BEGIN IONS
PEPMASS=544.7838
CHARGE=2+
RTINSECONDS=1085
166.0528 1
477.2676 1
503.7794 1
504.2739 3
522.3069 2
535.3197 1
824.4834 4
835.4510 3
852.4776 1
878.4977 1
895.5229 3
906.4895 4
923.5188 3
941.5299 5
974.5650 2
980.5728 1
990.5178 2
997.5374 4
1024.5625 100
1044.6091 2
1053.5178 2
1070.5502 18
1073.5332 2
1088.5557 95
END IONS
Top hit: GPRLRASNAM(ox) (low)
What each peak is: 166.0528 -> y1, 824.4834 -> a8, 835.4510 -> b8-NH3, 852.4776 -> b8, 895.5229 -> a9, 906.4895 -> b9-NH3, 923.5188 -> b9, 1088.5557 -> parent

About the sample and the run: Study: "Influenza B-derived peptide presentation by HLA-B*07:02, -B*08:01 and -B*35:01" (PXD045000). The biological source of the sample is Homo sapiens. Experimental condition: strain: C1R.B*07:02; material: B-lymphoblastoid cells; genotype: transfected with HLA-B*07:02; treatment: uninfected; extract: HLA class I peptides immunopurified with W6/32 antibody; fraction: pool 8. Protease: none. Instrument used: Q Exactive.